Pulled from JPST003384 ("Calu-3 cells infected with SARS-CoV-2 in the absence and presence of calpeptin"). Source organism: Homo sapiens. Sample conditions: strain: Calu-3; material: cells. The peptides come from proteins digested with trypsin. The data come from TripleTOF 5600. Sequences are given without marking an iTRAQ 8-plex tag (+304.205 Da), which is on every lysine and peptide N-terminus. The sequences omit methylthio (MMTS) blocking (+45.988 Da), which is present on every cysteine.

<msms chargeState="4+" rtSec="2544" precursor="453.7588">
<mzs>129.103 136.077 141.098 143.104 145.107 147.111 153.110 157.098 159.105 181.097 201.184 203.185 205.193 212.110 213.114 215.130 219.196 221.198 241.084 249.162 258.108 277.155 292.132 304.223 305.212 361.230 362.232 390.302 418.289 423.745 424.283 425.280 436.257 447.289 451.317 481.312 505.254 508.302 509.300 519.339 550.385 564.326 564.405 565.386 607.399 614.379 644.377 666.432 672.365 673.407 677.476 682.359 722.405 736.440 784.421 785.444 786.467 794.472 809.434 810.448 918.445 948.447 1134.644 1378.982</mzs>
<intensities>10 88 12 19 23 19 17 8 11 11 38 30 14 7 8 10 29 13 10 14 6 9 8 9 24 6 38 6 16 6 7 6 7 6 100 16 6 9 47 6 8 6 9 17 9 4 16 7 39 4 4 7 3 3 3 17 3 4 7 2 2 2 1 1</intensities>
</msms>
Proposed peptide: GFYIYQEGVK (confidence 0.99)
Mods: only the fixed ones; Chemical formula: C72[13C]14H130N18[15N]2O22; Mass error: -1.0 ppm; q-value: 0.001; From protein: Trifunctional enzyme subunit alpha, mitochondrial (HADHA, P40939); Protein positions: 635-644; Measured neutral mass: 1811.006 Da
Matched peaks:
- 451.32: y1
- 136.08: Imm-Y
- 509.30: b2
- 672.37: b3
- 362.23: b1
- 305.21: intact tag
- 785.44: b4
- 644.38: a3
- 481.31: a2
- 129.10: int(GV-CO)
- 277.16: int(YI)
- 607.40: y3
- 157.10: int(GV)
- 550.39: y2
- 423.75: y5-H2O^2
- 258.11: int(QE)
- 736.44: y4